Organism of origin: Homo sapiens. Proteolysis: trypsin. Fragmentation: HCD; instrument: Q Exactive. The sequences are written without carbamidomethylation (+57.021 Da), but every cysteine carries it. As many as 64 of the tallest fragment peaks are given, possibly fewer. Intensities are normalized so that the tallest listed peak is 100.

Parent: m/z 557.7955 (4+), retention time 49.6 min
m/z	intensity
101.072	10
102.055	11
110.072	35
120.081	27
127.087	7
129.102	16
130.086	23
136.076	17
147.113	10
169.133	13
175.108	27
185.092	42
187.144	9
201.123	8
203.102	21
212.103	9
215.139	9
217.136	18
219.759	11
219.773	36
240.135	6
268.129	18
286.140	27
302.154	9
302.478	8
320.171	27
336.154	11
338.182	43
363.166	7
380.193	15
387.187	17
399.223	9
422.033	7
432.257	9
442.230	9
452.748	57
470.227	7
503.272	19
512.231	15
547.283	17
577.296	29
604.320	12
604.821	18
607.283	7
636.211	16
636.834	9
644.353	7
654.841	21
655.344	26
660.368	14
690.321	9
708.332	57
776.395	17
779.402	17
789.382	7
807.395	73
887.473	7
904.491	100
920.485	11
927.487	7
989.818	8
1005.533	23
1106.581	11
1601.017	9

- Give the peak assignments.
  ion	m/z
y1	147.11
y3	432.26
y4	547.28
y5	660.37
y7	904.49
y7²⁺	452.75
y8	1005.53
y8²⁺	503.27
y9	1106.58
y10²⁺	604.32
y11²⁺	654.84
b2	201.12
b3	338.18
b7	708.33
b8	807.40
b9	920.49
y1-H2O	129.10
y1-NH3	130.09
y7-NH3	887.47
b3-H2O	320.17
b7-H2O	690.32
b8-H2O	789.38
a8	779.40
internal-TT-CO	175.11
internal-TT-H2O	185.09
internal-IT-CO	187.14
internal-TT	203.10
internal-IT	215.14
internal-PDTGV	470.23
imm(E)	102.06
imm(H)	110.07
imm(F)	120.08
y10²⁺ M+1	604.82
y11²⁺ M+1	655.34

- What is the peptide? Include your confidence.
  #1 SIHPDTGVITTTTPFLDREK (98%)

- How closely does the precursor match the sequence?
  Using the theoretical m/z of 557.7944, one obtains an error of +2.0 ppm.

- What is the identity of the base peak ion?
  Peak at m/z 904.491, assigned y7: the last 7 residues (PFLDREK), charge 1+.

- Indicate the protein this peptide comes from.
  Desmocollin-1 (DSC1, Q08554), residues 295 to 314.